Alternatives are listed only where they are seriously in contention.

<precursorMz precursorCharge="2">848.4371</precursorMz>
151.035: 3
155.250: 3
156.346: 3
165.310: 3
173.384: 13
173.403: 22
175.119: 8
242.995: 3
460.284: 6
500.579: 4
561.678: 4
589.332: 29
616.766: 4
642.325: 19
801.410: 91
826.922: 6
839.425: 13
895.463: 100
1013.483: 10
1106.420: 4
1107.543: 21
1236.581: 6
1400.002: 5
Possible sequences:
#1 ALLDRNPDPDEATIR	fairly confident
Modified residues: none
Calculated monoisotopic mass: 1694.8588 Da
Mass error: +0.5 ppm
Cleavages seen: 6 of 14
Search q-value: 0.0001
Species: Ferrimicrobium acidiphilum
Neutral mass: 1694.860 Da
Residues the ladder does not order: A1-D4, R5-N6, P7-D8, P9-D10, A12-I14
Fragment ions: 175.119: y1, 460.284: y4, 589.332: y5, 801.410: y7, 1013.483: y9, 642.325: y11++, 895.463: b8, 1107.543: b10, 1236.581: b11, 839.425: parent-H2O++

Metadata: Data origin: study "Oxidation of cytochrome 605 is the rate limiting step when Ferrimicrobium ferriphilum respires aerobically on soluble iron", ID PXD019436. The sample was taken from Ferrimicrobium acidiphilum DSM 19497. Sample conditions: run type: fraction series; strain: DSM 19497; material: cells; fraction: basic reverse phase fraction 05. Digestion was done with trypsin. Acquisition details: instrument Orbitrap Fusion, fragmentation HCD.